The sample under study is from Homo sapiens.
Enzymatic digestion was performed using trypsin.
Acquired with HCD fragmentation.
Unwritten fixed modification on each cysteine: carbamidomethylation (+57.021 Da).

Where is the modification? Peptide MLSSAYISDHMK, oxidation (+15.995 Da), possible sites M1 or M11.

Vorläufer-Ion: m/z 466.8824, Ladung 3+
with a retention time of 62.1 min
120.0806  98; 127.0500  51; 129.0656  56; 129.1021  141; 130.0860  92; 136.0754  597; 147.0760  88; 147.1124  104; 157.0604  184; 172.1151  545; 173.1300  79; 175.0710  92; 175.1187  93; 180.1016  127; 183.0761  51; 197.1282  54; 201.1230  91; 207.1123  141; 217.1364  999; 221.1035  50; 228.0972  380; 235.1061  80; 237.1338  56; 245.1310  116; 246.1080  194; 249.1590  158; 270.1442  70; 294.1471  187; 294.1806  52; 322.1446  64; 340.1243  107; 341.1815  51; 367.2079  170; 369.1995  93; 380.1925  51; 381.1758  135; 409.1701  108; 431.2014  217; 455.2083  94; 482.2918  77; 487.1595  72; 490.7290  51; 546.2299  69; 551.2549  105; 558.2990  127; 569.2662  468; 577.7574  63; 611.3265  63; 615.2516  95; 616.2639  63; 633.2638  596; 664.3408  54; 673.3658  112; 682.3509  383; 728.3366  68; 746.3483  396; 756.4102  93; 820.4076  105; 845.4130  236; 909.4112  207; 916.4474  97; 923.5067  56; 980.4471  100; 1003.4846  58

Ion(s) y3 at 431.2014, y5 at 633.2638 and y6 at 746.3483: match for M11, no match for M1. So it is M11: MLSSAYISDHM(ox)K.

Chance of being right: 99%
Interpreted peaks:
129.1021  y1-H2O
130.0860  y1-NH3
136.0754  Y immonium
147.0760  int(SS-CO)
147.1124  y1
157.0604  int(SS-H2O)
175.0710  int(SS)
201.1230  int(LS)
207.1123  int(AY-CO)
217.1364  a2
228.0972  int(SSA-H2O)
235.1061  int(AY)
245.1310  b2
246.1080  int(SSA)
294.1471  y2
340.1243  int(SDH)
367.2079  y3-CH4SO
409.1701  int(SSAY)
431.2014  y3
455.2083  y7 2+
487.1595  int(SDHM(ox))
490.7290  y8 2+
546.2299  y4
569.2662  y5-CH4SO
577.7574  y10 2+
615.2516  y5-H2O
633.2638  y5
682.3509  y6-CH4SO
728.3366  y6-H2O
746.3483  y6
845.4130  y7-CH4SO
909.4112  y7
916.4474  y8-CH4SO
980.4471  y8
1003.4846  y9-CH4SO